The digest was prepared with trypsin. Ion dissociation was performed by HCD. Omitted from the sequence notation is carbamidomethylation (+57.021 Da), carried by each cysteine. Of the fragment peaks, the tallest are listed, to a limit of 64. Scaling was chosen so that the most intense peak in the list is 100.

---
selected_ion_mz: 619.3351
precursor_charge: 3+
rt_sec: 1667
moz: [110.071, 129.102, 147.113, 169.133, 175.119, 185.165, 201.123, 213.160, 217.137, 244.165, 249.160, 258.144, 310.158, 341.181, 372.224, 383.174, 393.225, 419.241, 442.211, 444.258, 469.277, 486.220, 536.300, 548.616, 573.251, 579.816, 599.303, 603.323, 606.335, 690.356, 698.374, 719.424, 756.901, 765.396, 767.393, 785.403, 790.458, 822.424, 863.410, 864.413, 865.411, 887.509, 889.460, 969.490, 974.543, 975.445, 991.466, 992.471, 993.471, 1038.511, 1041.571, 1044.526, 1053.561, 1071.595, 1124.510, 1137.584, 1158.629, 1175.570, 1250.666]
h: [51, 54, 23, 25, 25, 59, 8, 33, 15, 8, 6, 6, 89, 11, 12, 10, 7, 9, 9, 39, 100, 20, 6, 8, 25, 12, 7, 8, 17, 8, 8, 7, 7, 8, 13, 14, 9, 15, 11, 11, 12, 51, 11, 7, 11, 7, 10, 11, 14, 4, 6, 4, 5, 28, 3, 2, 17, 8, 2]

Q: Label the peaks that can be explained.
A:
469.277 y4
185.165 a2
129.102 y1-H2O
887.509 y8
110.071 H immonium
444.258 y8 2+
213.160 b2
1071.595 y10
573.251 internal MK(+226.08)S
147.113 y1
486.220 internal MK(+226.08)
1158.629 y11
606.335 y5
822.424 y13 2+
785.403 b5
767.393 b5-H2O
579.816 y11 2+
372.224 y3
974.543 y9
442.211 internal K(+226.08)S
419.241 internal PALH
790.458 y7
548.616 y13 3+
603.323 internal PSPALH
698.374 b4
756.901 y12 2+
719.424 y6
599.303 internal LMK(+226.08)
969.490 b7
536.300 y10 2+
258.144 y2-NH3
1137.584 b9
1250.666 b10

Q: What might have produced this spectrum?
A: VLMK(+226.08)SPSPALHPPQK - 0.90